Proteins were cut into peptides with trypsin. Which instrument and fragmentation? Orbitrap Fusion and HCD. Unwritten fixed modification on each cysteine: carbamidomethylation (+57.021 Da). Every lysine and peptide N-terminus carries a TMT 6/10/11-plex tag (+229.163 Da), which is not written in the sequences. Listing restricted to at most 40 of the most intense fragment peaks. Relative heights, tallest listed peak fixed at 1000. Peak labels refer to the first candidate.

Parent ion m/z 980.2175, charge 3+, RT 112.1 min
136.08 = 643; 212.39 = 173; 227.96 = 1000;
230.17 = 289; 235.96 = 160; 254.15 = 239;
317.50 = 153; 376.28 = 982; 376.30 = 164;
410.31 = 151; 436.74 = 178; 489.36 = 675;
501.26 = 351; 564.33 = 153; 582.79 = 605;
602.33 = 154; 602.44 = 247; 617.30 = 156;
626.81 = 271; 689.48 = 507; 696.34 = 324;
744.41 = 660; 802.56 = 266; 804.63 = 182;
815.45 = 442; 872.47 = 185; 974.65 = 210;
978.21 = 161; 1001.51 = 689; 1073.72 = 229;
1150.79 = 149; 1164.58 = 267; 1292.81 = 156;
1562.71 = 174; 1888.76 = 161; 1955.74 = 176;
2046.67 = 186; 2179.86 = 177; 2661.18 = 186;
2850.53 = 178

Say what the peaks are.
m/z 136.08: imm(Y)
m/z 230.17: intact tag
m/z 376.28: y1
m/z 489.36: y2
m/z 602.33: b4
m/z 602.44: y3
m/z 689.48: y4
m/z 744.41: b6
m/z 802.56: y5
m/z 815.45: b7
m/z 872.47: b8
m/z 974.65: y7
m/z 1001.51: b9
m/z 1073.72: y8
m/z 1164.58: b10

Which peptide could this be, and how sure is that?
AVSDAAAGEYSSAIETLVTAISLIK
Confidence in the match: 0.99